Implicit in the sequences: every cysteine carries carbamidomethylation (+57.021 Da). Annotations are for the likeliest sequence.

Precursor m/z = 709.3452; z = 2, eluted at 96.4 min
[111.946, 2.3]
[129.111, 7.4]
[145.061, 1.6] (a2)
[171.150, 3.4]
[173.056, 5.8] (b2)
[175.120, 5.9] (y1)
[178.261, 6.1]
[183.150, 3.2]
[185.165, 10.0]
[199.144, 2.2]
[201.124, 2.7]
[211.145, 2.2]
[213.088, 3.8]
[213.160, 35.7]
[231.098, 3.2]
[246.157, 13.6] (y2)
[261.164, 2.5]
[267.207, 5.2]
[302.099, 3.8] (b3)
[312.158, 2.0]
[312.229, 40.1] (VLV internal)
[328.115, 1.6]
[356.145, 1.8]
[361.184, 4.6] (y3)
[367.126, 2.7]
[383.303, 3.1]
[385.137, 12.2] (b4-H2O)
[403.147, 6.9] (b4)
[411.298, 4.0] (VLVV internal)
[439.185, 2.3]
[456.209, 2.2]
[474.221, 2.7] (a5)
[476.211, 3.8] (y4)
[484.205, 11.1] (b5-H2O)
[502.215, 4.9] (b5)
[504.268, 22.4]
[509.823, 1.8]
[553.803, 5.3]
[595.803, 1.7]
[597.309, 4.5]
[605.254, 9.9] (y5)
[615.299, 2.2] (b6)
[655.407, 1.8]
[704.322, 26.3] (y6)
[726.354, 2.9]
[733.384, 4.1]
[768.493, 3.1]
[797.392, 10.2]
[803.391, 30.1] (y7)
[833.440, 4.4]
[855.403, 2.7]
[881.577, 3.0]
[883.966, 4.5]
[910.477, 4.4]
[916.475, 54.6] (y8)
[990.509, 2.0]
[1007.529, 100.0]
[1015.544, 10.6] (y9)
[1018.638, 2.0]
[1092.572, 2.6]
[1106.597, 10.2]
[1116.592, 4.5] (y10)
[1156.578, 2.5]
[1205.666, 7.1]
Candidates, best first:
* GDETVLVVEDDAR, 99%
PTMs: none
Calculated monoisotopic mass: 1416.6733 Da
Precursor error: +1.8 ppm
Cleavages seen: 11 of 12
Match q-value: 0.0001
Organism: Rhizobium etli
Residues the ladder does not order: G1-D2

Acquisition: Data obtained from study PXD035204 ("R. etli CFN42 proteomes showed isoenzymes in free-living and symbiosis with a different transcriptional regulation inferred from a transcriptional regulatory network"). The sample analysed here came from Rhizobium etli CFN 42. Experimental condition: strain: CFN42; material: free-living cells; setting: free-living culture; time: 6 h growth; medium: minimal medium with ammonium chloride and succinate. The digesting enzyme was trypsin. Measured on LTQ (HCD).